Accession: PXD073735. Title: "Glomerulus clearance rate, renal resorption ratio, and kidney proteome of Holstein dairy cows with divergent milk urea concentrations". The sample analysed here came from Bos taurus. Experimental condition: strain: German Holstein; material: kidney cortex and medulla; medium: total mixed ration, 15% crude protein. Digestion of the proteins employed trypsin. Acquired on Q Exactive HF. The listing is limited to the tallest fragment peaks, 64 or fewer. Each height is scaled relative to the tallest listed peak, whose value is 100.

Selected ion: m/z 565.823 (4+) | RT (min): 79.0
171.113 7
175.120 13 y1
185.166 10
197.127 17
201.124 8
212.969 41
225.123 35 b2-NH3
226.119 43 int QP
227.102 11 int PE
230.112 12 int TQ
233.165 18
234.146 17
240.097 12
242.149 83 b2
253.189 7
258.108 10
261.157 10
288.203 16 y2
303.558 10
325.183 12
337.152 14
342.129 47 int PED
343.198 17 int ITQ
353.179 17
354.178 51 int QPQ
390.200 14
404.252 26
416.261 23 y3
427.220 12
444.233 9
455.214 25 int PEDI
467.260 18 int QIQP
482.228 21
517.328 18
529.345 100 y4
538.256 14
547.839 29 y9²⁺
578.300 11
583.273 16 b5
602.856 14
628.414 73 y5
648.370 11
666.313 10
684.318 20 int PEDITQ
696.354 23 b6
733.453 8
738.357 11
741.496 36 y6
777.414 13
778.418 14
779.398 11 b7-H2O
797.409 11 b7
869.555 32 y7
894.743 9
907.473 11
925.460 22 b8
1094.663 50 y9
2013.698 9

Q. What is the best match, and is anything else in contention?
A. LQPEDITQIQPQQLVLQLR 99%

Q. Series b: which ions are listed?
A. b2, b5, b6, b7 and b8.

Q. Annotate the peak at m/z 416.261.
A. The peak at m/z 416.261 comes from y3, that is, the last 3 residues (QLR), charge 1+.

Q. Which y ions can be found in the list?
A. y1, y2, y3, y4, y5, y6, y7 and y9.

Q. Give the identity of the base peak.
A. m/z 529.345, ion y4, the last 4 residues (LQLR), charge 1+.